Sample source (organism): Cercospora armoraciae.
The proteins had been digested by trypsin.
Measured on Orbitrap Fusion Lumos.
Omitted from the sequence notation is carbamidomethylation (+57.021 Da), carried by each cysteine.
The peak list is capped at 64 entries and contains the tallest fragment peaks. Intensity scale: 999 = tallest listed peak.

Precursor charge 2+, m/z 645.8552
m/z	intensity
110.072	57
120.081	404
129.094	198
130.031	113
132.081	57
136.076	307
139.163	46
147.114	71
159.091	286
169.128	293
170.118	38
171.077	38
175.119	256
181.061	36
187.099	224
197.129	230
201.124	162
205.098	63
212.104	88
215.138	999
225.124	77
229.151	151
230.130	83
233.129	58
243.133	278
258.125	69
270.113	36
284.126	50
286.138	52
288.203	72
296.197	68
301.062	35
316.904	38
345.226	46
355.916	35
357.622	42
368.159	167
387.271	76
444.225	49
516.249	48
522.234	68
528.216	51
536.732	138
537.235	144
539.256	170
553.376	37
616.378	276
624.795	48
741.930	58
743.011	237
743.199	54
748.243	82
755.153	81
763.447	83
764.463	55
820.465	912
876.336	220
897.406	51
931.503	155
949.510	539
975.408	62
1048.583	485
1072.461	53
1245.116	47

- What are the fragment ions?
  {"y(1) +R": 175.119, "y(2) +I": 288.203, "y(3) +V": 387.271, "y(5) +TQ": 616.378, "y(6) +F": 763.447, "y(7) +G": 820.465, "y(8) +E": 949.510, "y(9) +V": 1048.583, "b(2) +EI": 243.133, "y(8)-H2O": 931.503, "b(2)-H2O": 225.124, "a(2)": 215.138, "internal GF": 205.098, "internal VEG": 286.138, "Imm-F": 120.081}

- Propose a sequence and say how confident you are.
  EIVEGFTQVIR
Estimated confidence: very high

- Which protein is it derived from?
  NADP-dependent oxidoreductase domain-containing protein (CKM354_000871100, A0A9P3CJF6, Cercospora kikuchii), residues 145 to 155; number of other genes with the same peptide: 1.

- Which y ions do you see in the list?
  y1, y2, y3, y5, y6, y7, y8 and y9.